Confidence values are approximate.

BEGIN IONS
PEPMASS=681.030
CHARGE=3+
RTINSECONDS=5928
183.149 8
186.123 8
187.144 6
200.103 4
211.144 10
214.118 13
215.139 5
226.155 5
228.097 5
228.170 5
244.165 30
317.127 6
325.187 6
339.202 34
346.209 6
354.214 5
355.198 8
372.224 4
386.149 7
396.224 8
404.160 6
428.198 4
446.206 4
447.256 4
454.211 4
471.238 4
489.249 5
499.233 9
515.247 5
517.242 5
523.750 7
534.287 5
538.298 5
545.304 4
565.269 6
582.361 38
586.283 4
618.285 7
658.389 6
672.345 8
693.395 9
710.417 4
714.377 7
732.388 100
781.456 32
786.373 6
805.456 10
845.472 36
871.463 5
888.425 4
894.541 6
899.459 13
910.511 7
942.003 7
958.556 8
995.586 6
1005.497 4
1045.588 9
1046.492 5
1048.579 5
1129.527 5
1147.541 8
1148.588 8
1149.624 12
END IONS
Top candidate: ASSESRPALM[+15.9949]TIAQPLQPK
Reliability: 99%
Modified residues: oxidation on M10
Elemental formula: C87H149N25O29S
Calculated monoisotopic mass: 2040.0674 Da
Protein's organism: Chlorobaculum tepidum
Peak assignments: 244.17 y2; 372.22 y3; 582.36 y5; 710.42 y6; 781.46 y7; 894.54 y8; 995.59 y9; 942.00 y17(2+); 618.29 b6; 786.37 b8; 899.46 b9; 1046.49 b10; 523.75 b10(2+); 1147.54 b11; 226.16 y2-H2O; 354.21 y3-H2O; 355.20 y3-NH3; 693.40 y6-NH3; 228.10 b3-H2O; 1129.53 b11-H2O; 565.27 b11-H2O(2+); 871.46 a9; 339.20 internal QPL

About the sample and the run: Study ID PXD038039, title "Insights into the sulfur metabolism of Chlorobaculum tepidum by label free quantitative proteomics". This one is from Chlorobaculum tepidum TLS. Recorded for this sample: material: whole cell lysate; time: 40 hours post incubation. For digestion, trypsin was used. Ions fragmented via HCD.